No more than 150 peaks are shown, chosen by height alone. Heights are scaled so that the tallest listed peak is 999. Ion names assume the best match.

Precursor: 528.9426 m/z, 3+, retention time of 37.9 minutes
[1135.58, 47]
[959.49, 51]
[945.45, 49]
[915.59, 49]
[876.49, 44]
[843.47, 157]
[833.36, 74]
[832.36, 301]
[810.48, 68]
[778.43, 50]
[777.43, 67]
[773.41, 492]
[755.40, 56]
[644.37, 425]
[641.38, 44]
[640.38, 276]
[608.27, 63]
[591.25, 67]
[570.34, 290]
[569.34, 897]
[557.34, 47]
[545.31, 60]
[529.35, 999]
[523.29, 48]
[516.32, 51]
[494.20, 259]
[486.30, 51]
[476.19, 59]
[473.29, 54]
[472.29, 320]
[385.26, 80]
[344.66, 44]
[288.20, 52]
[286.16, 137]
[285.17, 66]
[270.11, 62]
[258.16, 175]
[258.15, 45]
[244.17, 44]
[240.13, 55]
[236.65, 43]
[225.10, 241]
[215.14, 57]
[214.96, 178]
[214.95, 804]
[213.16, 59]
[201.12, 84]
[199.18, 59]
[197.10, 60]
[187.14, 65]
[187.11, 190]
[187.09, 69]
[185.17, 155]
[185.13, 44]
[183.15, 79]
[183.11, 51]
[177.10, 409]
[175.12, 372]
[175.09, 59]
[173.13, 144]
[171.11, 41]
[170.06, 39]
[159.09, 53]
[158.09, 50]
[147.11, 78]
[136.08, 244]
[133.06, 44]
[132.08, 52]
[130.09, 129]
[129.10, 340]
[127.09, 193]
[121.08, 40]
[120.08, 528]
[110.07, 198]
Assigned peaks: 175.12 [y(1)], 472.29 [y(4)], 236.65 [y(4)(2+)], 569.34 [y(5)], 285.17 [y(5)(2+)], 640.38 [y(6)], 810.48 [y(8)], 225.10 [b(2)], 494.20 [b(5)], 591.25 [b(6)], 344.66 [b(7)(2+)], 832.36 [b(9)], 945.45 [b(10)], 158.09 [y(1)-17], 476.19 [b(5)-18], 197.10 [a(2)], 240.13 [internal-SGL-18], 258.15 [internal-SGL], 270.11 [internal-PGD], 523.29 [internal-PPSGLA], 110.07 [immonium H], 473.29 [y(4)+i], 570.34 [y(5)+i], 641.38 [y(6)+i], 833.36 [b(9)+i]
Match: SHPGDPPSGLAPPLSR (confident)
Mods: none
Error: +0.2 ppm
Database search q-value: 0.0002
Protein: Alpha-(1,3)-fucosyltransferase 4 (FUT4, P22083)
Protein positions: 337-352
Precursor neutral mass: 1583.806 Da
Residues the ladder does not order: S1-H2, P3-D5, P13-S15

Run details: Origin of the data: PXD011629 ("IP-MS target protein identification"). Sample conditions: material: SDS-PAGE gel band of immunoprecipitate; treatment: immunoprecipitation with monoclonal antibody; extract: antibody pull-down, in-gel digest. The peptides result from digestion with trypsin. The experiment used HCD for fragmentation.